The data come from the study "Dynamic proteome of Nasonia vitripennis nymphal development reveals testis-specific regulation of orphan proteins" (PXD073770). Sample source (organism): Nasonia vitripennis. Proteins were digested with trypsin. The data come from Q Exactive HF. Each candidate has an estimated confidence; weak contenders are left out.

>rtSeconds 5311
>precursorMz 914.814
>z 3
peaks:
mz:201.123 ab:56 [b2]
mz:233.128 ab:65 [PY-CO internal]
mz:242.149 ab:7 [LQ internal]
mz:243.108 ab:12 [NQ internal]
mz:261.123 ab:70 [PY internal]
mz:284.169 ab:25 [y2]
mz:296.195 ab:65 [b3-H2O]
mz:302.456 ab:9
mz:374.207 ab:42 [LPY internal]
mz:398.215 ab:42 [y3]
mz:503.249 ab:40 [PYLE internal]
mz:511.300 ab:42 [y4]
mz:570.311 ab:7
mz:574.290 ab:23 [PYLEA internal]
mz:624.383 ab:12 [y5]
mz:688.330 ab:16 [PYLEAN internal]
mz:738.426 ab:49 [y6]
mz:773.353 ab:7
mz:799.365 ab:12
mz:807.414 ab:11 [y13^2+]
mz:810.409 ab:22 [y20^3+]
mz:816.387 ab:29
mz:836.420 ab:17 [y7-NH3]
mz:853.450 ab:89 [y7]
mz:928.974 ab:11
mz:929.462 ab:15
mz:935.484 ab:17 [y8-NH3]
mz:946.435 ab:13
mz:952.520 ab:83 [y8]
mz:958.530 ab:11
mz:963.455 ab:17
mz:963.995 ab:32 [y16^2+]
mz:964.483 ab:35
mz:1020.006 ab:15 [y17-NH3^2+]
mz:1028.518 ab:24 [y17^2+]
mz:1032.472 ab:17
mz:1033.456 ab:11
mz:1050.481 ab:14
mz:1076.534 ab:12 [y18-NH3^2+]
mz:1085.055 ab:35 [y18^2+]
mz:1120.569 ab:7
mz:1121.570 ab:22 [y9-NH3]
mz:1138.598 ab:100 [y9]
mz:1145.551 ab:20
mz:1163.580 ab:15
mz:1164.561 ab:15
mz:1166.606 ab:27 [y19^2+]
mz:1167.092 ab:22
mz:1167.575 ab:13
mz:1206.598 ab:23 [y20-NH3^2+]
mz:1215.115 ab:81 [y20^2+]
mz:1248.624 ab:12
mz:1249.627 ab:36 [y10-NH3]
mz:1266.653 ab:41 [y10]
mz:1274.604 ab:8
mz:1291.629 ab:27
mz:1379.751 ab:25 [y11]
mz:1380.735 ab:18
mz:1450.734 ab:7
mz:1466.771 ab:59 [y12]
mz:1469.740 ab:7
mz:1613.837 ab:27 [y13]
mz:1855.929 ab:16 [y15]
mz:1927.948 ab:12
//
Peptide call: VTLPYLEANQFSLQWVDNILNHK (0.99)
Mods: none | Elemental formula: C127H192N32O36 | Theoretical neutral mass: 2741.4177 Da | Bond coverage: 19 of 22 | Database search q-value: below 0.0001 | Organism: Nasonia vitripennis | Observed mass: 2741.420 Da